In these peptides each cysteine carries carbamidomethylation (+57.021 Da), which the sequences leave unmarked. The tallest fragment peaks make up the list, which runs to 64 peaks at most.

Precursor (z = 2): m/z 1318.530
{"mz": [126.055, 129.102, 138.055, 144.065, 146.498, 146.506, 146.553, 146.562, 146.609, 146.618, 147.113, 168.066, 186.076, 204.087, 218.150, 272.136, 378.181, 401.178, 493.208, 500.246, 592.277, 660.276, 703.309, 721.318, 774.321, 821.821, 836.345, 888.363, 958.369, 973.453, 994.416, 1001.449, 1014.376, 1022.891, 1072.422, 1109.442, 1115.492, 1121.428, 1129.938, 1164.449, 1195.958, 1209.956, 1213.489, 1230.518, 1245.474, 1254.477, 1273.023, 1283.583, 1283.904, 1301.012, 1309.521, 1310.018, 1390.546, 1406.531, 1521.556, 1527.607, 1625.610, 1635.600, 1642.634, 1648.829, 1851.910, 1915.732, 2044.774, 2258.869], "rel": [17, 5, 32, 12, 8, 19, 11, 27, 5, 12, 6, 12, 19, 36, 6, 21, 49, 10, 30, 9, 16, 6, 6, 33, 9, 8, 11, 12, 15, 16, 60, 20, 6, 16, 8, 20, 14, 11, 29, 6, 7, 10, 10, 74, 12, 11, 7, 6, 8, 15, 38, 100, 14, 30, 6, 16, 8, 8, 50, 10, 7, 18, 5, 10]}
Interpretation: RDEVCNNINDCHDGTDEVDCAK
Confidence in the match: 0.99
Molecular formula: C100H158N34O44S3 | Explained intensity: 75% | Backbone bonds with an ion: 19 of 21 | Stretches of unproven order: R1-D2, G14-T15
Labelled peaks:
147.113	y1
218.150	y2
378.181	y3
493.208	y4
592.277	y5
721.318	y6
836.345	y7
994.416	y9
1109.442	y10
1406.531	y12
1521.556	y13
1635.600	y14
272.136	b2
401.178	b3
500.246	b4
660.276	b5
774.321	b6
888.363	b7
1001.449	b8
1115.492	b9
1230.518	b10
1390.546	b11
1527.607	b12
1642.634	b13
821.821	b13²⁺
1915.732	b16
958.369	b16²⁺
2044.774	b17
1022.891	b17²⁺
1072.422	b18²⁺
2258.869	b19
1129.938	b19²⁺
1209.956	b20²⁺
1245.474	b21²⁺
129.102	y1-H2O
703.309	y6-H2O
1213.489	b10-NH3
1625.610	b13-NH3
1014.376	b17-NH3²⁺
1121.428	b19-NH3²⁺
973.453	a8
1309.521	precursor-H2O²⁺
1310.018	precursor-NH3²⁺

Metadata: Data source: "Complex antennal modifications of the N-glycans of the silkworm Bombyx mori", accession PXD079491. Sample origin: Bombyx mori. Recorded for this sample: extract: HILIC glycopeptide enrichment, trypsin in-solution digest. Enzyme: trypsin. The spectra come from Q Exactive HF, and fragmentation was by HCD.